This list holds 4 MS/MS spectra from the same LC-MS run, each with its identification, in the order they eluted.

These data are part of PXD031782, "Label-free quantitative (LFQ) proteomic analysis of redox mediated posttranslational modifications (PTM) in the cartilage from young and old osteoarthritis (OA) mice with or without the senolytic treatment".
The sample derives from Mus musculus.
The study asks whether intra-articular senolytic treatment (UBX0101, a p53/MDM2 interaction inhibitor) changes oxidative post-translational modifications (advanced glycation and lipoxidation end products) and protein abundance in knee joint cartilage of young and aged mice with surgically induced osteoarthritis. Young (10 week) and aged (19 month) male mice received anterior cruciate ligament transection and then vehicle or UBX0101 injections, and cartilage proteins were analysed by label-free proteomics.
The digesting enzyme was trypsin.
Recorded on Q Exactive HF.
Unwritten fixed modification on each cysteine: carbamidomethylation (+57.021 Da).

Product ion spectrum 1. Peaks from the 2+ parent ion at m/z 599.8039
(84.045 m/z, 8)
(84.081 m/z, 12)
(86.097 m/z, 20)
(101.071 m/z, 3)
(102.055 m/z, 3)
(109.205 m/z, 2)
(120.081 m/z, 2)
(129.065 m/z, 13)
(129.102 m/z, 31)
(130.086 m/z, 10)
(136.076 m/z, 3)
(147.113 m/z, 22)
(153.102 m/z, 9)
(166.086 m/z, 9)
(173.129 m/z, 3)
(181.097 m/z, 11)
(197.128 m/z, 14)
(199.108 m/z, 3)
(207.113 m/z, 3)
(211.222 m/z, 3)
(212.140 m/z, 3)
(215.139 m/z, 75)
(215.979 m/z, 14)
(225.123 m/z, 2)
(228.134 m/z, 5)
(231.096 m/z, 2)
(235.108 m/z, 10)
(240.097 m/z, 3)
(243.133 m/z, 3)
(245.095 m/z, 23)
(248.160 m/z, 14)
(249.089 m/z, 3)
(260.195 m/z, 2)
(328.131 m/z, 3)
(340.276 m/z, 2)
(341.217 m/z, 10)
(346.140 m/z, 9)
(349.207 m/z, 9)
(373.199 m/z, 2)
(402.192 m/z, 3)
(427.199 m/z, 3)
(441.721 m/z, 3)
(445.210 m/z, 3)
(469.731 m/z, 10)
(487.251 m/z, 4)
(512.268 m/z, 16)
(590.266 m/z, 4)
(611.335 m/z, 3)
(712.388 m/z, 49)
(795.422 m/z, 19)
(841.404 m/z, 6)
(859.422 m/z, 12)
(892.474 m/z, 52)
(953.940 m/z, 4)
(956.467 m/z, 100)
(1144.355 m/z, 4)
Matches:
1. EIPM(ox)TVYTTK 0.99
Protein's organism: Mus musculus
Annotation: 956.467 y8 | 215.139 a2 | 892.474 y8-CH4SO | 712.388 y6 | 129.102 y1-H2O | 245.095 int PM(ox) | 147.113 y1 | 86.097 Imm-L/I | 795.422 y7-CH4SO | 512.268 y4 | 248.160 y2 | 859.422 y7 | 84.081 Imm-K-NH3 | 130.086 y1-NH3 | 469.731 y8-H2O 2+ | 349.207 y3 | 346.140 int PM(ox)T | 84.045 Imm-E-H2O | 841.404 y7-H2O | 249.089 int M(ox)T | 102.055 a1 | 611.335 y5 | 445.210 int PM(ox)TV | 243.133 b2 | 136.076 Imm-Y | 328.131 int PM(ox)T-H2O | 225.123 b2-H2O

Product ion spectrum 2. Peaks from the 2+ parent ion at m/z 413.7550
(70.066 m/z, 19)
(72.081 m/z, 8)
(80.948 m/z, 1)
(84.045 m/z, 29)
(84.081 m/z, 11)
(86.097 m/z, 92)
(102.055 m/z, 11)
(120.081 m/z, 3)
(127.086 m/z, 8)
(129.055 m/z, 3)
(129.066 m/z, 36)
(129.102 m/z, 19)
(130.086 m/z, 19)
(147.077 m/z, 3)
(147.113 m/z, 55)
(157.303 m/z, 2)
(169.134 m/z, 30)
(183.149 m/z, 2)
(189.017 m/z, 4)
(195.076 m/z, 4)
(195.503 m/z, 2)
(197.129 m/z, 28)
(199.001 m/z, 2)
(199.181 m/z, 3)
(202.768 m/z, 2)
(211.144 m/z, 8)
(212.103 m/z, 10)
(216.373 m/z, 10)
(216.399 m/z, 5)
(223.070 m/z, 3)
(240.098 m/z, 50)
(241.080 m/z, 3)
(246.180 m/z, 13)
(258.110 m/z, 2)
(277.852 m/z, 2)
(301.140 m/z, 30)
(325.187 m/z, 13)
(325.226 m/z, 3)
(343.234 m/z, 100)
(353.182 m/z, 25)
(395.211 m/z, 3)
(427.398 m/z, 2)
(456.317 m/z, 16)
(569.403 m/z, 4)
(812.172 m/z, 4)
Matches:
1. EQLLPVK 0.85
Annotation: 343.234 y3 | 86.097 Imm-L/I | 147.113 y1 | 240.098 b2-H2O | 169.134 int PV-CO | 84.045 Imm-E-H2O | 197.129 int PV | 353.182 b3-H2O | 70.066 Imm-P | 130.086 y1-NH3 | 129.102 y1-H2O | 456.317 y4 | 246.180 y2 | 84.081 Imm-K-NH3 | 102.055 a1 | 72.081 Imm-V | 211.144 int LP | 569.403 y5 | 241.080 b2-NH3 | 325.226 y3-H2O | 258.110 b2 | 183.149 int LP-CO

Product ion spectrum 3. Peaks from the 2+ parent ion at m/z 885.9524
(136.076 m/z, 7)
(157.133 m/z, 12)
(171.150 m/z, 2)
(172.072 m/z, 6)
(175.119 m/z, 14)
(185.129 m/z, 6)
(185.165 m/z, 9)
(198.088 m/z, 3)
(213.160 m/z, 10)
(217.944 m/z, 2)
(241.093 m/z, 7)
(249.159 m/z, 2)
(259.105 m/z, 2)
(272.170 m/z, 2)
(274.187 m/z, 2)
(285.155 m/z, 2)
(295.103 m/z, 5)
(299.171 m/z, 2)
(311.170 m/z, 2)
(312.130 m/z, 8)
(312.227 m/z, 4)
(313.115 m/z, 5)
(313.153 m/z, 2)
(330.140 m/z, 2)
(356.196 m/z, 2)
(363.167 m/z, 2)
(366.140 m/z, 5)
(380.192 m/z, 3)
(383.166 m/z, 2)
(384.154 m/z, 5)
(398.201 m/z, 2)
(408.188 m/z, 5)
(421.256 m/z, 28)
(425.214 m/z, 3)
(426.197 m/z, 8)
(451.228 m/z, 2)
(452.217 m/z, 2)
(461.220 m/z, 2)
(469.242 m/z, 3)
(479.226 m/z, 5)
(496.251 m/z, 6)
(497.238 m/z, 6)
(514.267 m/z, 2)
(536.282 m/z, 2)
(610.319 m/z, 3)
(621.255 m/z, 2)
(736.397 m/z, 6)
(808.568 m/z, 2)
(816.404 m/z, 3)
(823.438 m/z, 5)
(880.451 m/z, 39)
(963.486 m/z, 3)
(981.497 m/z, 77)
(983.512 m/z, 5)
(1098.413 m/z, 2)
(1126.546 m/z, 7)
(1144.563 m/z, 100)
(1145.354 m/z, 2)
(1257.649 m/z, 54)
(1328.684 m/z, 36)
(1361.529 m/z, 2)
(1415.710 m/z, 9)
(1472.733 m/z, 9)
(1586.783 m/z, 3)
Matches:
1. ALNGSALYTGSSLDFVR 0.99
Protein's organism: Mus musculus
Annotation: 1144.563 y10 | 981.497 y9 | 1257.649 y11 | 880.451 y8 | 1328.684 y12 | 421.256 y3 | 175.119 y1 | 157.133 a2 | 1415.710 y13 | 1472.733 y14 | 426.197 b5-NH3 | 241.093 int NGS-H2O | 1126.546 y10-H2O | 136.076 Imm-Y | 497.238 b6-NH3 | 736.397 y6 | 496.251 b6-H2O | 172.072 int NG | 185.129 b2 | 823.438 y7 | 963.486 y9-H2O | 610.319 b7-NH3 | 1586.783 y15 | 425.214 b5-H2O | 330.140 int NGSA | 299.171 b3 | 274.187 y2 | 514.267 b6 | 536.282 y4 | 285.155 int LNG | 259.105 int NGS | 356.196 b4

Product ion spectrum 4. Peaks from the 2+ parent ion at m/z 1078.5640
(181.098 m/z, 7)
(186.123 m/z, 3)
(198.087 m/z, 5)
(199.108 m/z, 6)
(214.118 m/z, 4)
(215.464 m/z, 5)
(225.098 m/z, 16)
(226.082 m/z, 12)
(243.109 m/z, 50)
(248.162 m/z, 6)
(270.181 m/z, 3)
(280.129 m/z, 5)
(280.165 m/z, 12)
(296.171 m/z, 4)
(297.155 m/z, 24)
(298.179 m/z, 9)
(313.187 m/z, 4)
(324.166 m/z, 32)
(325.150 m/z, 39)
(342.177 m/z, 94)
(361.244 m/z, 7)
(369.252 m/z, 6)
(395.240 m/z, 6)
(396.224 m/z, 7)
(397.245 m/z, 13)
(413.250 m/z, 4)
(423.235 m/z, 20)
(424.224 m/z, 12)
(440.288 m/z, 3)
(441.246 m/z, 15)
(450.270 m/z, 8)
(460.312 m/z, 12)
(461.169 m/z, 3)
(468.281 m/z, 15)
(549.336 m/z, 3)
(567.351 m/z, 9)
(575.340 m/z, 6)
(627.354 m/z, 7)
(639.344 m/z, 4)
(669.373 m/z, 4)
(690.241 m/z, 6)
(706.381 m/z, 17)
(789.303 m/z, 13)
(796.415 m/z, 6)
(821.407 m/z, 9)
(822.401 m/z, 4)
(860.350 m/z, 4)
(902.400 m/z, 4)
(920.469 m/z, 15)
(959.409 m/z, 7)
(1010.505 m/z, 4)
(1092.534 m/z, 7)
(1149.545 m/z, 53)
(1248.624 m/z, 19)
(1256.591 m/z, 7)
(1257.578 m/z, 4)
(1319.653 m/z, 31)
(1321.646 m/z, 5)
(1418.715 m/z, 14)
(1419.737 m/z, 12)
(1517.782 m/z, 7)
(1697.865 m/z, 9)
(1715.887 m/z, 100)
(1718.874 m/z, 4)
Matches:
1. QNVVPTVVAVGGDVDMDVLTK 0.99
Protein's organism: Mus musculus
Annotation: 1715.887 y17 | 342.177 b3 | 1149.545 y11 | 243.109 b2 | 325.150 b3-NH3 | 324.166 b3-H2O | 1319.653 y13 | 423.235 b4-H2O | 1248.624 y12 | 706.381 y6 | 225.098 b2-H2O | 920.469 y8 | 441.246 b4 | 468.281 int PTVVA | 1418.715 y14 | 397.245 int VVPT | 226.082 b2-NH3 | 460.312 y4 | 424.224 b4-NH3 | 821.407 y7 | 567.351 int PTVVAV | 1697.865 y17-H2O | 1092.534 y10 | 181.098 int PT-H2O | 361.244 y3 | 1517.782 y15 | 575.340 y5 | 369.252 int VVAV | 248.162 y2 | 199.108 int PT | 313.187 int NVV | 214.118 int NV | 639.344 b6 | 413.250 a4 | 270.181 int VVA | 186.123 int NV-CO | 461.169 int DVDM